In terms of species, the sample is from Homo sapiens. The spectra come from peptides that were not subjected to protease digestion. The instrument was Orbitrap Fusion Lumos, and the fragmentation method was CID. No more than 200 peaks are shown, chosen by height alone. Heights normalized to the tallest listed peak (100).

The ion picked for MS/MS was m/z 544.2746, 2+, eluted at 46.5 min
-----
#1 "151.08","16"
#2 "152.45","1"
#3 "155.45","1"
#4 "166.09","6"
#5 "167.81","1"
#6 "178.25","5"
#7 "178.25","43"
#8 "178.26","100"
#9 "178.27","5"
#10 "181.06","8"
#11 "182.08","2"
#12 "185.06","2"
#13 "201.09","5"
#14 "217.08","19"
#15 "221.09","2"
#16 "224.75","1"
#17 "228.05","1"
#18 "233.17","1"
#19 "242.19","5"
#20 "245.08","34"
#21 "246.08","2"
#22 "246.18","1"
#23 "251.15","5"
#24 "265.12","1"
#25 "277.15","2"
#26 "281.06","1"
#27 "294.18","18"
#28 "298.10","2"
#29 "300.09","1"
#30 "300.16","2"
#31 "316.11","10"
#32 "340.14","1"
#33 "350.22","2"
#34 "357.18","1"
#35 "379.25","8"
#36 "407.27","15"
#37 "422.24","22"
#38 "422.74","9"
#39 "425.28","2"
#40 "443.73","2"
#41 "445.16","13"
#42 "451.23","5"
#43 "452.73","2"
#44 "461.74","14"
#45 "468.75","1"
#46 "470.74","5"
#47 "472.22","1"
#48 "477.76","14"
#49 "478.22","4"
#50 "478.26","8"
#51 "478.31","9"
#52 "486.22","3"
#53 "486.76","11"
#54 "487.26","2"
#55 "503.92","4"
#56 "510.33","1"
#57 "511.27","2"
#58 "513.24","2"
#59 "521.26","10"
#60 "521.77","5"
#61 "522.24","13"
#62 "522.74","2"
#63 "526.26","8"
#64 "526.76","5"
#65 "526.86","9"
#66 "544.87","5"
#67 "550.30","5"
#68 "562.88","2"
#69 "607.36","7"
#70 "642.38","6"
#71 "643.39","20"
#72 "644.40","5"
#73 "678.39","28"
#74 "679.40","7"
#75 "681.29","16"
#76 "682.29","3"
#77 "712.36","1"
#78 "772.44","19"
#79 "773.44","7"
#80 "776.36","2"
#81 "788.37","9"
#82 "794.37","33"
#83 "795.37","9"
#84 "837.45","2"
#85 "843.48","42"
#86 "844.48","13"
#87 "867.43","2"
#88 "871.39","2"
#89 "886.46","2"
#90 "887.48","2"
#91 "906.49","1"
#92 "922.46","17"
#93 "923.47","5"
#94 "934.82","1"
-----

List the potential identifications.
DEAEVHLKF
Confidence: 0.99

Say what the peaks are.
843.48 -> y(7) | 245.08 -> b(2) | 794.37 -> b(7) | 422.24 -> y(7)++ | 643.39 -> y(5) | 772.44 -> y(6) | 217.08 -> a(2) | 294.18 -> y(2) | 922.46 -> b(8) | 681.29 -> b(6) | 407.27 -> y(3) | 461.74 -> b(8)++ | 477.76 -> y(8)-H2O++ | 445.16 -> b(4) | 844.48 -> y(7) iso1 | 486.76 -> y(8)++ | 316.11 -> b(3) | 795.37 -> b(7) iso1 | 422.74 -> y(7)++ iso1 | 478.31 -> int VHLK | 379.25 -> int HLK | 478.26 -> y(8)-H2O++ iso1 | 773.44 -> y(6) iso1 | 166.09 -> y(1) | 251.15 -> int HL | 242.19 -> int LK | 201.09 -> int EA | 923.47 -> b(8) iso1 | 644.40 -> y(5) iso1 | 682.29 -> b(6) iso1 | 300.16 -> int AEV | 452.73 -> b(8)-H2O++ | 298.10 -> b(3)-H2O | 277.15 -> y(2)-NH3 | 487.26 -> y(8)++ iso1 | 246.08 -> b(2) iso1 | 350.22 -> int VHL | 776.36 -> b(7)-H2O

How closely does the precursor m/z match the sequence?
The deviation from the calculated m/z of 544.2746 is +0.1 ppm.

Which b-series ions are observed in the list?
b2, b3, b4, b6, b7 and b8.